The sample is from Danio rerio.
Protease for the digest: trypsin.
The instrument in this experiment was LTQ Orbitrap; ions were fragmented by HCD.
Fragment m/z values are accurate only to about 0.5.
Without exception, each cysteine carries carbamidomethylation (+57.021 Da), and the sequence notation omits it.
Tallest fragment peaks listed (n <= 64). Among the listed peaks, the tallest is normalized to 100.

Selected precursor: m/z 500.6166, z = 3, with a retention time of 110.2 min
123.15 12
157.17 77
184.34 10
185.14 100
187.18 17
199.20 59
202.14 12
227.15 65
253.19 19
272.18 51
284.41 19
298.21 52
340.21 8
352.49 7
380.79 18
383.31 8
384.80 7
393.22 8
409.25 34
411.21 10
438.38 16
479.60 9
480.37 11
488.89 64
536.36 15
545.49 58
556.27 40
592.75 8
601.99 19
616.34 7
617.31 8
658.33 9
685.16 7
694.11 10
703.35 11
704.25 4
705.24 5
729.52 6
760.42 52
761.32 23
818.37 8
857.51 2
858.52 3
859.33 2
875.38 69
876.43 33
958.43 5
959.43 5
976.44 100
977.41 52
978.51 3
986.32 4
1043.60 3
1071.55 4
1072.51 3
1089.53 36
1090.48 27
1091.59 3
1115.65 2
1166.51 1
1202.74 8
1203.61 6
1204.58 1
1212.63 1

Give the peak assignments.
mz,ion
272.18,y2
409.25,y3
556.27,y4
703.35,y5
760.42,y6
380.79,y6²⁺
875.38,y7
438.38,y7²⁺
976.44,y8
488.89,y8²⁺
1089.53,y9
545.49,y9²⁺
1202.74,y10
601.99,y10²⁺
658.33,y11²⁺
694.11,y12²⁺
185.14,b2
298.21,b3
411.21,b4
958.43,y8-H2O
959.43,y8-NH3
1071.55,y9-H2O
536.36,y9-H2O²⁺
592.75,y10-H2O²⁺
393.22,b4-H2O
157.17,a2
383.31,a4
704.25,y5 iso1
761.32,y6 iso1
876.43,y7 iso1
977.41,y8 iso1
1090.48,y9 iso1
1203.61,y10 iso1

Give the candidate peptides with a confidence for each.
IALLLTDGFFHPR
Match confidence: firm

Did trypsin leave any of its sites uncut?
None were missed.

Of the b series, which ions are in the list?
b2, b3 and b4.

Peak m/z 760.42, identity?
m/z 760.42: y6, the last 6 residues (GFFHPR), charge 1+.

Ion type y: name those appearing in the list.
y2, y3, y4, y5, y6, y7, y8, y9, y10, y11 and y12.